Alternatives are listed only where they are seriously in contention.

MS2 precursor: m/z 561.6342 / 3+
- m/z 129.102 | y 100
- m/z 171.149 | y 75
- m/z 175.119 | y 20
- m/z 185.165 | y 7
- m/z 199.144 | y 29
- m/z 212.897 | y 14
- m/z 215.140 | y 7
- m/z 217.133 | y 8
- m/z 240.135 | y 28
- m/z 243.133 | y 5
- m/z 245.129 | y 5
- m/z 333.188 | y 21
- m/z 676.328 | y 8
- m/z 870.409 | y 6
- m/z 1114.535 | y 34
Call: VVIEKPFGHDLDSAR - 90%
Elemental formula: C75H119N21O23 | Calculated mass: 1681.8788 Da | Share of listed intensity explained: 59% | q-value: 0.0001 | Stretches of unproven order: I3-K5, P6-F7, G8-H9, D10-D12, S13-A14
Annotated peaks: a2 at 171.15, y1 at 175.12, b2 at 199.14, IE-28 internal at 215.14, PF-28 internal at 217.13, IE internal at 243.13, PF internal at 245.13, y3 at 333.19, y6 at 676.33, y8 at 870.41, y10 at 1114.54

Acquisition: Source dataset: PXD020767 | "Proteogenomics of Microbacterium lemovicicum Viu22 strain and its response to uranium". Sample source (organism): Microbacterium sp. LEw-1055. Recorded for this sample: strain: Viu22. Peptides were produced with trypsin as the protease. Analysis was carried out on Q Exactive HF.